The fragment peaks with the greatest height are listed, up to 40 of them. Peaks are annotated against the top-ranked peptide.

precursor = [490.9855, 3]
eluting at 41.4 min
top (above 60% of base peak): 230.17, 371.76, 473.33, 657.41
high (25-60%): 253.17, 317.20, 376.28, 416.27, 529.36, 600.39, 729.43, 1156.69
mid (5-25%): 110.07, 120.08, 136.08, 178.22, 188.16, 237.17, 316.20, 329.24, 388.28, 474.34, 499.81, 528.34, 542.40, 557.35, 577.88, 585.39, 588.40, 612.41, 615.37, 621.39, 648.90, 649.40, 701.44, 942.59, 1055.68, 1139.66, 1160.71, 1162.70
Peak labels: 376.28 y(1) +K[+229.1629]; 473.33 y(2) +P; 237.17 y(2)^2+; 371.76 y(4)^2+ +IR; 942.59 y(6) +AE; 1055.68 y(7) +L; 528.34 y(7)^2+; 577.88 y(8)^2+ +V; 317.20 b(1) +[+229.1629]-S; 416.27 b(2) +V; 529.36 b(3) +L; 600.39 b(4) +A; 729.43 b(5) +E; 499.81 b(7)^2+ +IR; 612.41 y(3)-17; 388.28 a(2); 701.44 a(5); 230.17 intact tag
Peptide: [+229.1629]-SVLAEIRPK[+229.1629] - confident
PTMs: a TMT 6/10/11-plex tag on the N-terminus and a TMT 6/10/11-plex tag on K9
Matched intensity: 67%
Cleavages seen: 7 of 8
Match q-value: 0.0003
From protein: Glycogen debranching enzyme (Agl, F8VPN4)
Position in protein: 941-949
Organism: Mus musculus
Measured neutral mass: 1469.935 Da
Residues whose order the peaks leave open: I6-R7

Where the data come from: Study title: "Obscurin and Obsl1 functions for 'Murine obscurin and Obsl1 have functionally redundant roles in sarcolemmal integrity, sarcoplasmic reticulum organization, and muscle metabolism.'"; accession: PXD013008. Organism: Mus musculus. Recorded for this sample: run type: fraction series; material: soleus muscle. The proteins were cleaved with trypsin. The spectra come from LTQ Orbitrap Elite, and fragmentation was by HCD.